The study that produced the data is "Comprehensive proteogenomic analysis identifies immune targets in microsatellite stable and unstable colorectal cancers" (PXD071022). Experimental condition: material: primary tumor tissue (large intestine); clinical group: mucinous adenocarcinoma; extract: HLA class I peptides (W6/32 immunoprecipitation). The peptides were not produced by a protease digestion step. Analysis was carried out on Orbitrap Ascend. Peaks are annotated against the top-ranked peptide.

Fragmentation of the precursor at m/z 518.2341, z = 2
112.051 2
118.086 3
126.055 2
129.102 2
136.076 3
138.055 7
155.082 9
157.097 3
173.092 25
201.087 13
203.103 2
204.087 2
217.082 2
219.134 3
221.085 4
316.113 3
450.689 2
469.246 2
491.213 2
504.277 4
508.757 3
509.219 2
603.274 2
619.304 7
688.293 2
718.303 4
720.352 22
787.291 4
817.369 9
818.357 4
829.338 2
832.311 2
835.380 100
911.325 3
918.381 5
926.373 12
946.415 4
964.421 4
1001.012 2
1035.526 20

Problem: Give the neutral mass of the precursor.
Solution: A neutral mass of 1034.454 Da follows from (m/z − 1.00728) × 2.

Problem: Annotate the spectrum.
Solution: y1 +V 118.086, y2 +T 219.134, y4 +RE 504.277, y5 +D 619.304, y6 +T 720.352, y7 +D 835.380, y8 +E 964.421, b2 +AE 201.087, b3 +D 316.113, b6 +TDR 688.293, b8 +ET 918.381, y7-H2O 817.369, y7-NH3 818.357, y8-H2O 946.415, b8-H2O^2 450.689, a2 173.092, int DT 217.082

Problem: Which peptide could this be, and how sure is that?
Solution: AEDTDRETV
Confidence: 99%

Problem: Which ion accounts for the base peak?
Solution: What appears at m/z 835.380 is y7, namely the last 7 residues (DTDRETV), charge 1+.

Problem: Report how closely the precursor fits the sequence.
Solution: The m/z calculates to 518.2331, so the error is +1.9 ppm.